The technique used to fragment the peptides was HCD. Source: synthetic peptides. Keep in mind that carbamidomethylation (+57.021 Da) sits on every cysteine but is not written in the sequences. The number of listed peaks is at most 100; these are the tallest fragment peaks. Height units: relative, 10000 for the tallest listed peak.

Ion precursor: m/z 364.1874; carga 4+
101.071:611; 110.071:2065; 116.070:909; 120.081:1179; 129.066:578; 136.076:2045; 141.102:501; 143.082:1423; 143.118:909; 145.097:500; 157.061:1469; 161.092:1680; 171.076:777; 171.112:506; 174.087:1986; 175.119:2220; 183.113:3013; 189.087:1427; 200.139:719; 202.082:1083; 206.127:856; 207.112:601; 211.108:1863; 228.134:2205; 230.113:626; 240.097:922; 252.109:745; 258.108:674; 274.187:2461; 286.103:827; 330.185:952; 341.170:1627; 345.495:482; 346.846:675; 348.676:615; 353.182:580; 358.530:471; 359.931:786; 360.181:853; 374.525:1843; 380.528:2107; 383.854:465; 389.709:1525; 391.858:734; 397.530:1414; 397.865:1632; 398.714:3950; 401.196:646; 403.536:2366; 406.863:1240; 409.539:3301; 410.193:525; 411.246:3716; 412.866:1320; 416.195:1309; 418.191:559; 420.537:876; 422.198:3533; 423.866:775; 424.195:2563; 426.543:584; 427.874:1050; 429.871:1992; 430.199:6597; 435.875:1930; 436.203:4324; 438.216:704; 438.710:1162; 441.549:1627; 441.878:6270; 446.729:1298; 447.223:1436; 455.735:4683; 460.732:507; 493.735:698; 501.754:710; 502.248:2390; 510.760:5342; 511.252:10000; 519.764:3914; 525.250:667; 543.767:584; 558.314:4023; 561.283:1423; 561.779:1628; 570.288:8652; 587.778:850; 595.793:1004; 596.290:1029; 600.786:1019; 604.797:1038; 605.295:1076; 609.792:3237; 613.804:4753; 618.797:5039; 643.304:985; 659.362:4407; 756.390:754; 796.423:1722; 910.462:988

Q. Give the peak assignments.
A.
511.252  y8-NH3(2+)
570.288  y9(2+)
510.760  y8-H2O(2+)
613.804  y10(2+)
455.735  y7(2+)
659.362  y5
558.314  y4
398.714  y6(2+)
519.764  y8(2+)
411.246  y3
409.539  y10(3+)
274.187  y2
175.119  y1
228.134  b2
380.528  y9(3+)
110.071  imm. H
174.087  int NS-CO
211.108  b2-NH3
796.423  y6
161.092  int ST-CO
561.779  y9-NH3(2+)
389.709  y6-H2O(2+)
447.223  y7-NH3(2+)
189.087  int ST
561.283  y9-H2O(2+)
446.729  y7-H2O(2+)
120.081  imm. F
202.082  int NS
605.295  y10-NH3(2+)
604.797  y10-H2O(2+)
910.462  y7
330.185  y5(2+)
206.127  y3(2+)
360.181  parent-NH3(4+)+i
359.931  parent-NH3(4+)
171.076  int ST-H2O
252.109  int NH
200.139  a2
346.846  y8(3+)
230.113  int TQ
101.071  imm. Q

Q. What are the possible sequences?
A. LNSTQNHTFHVR
Est. probability: 99%
Next best: none in contention

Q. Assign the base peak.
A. That peak, m/z 511.252, is y8-NH3(2+): the last 8 residues (QNHTFHVR), charge 2+ after loss of ammonia.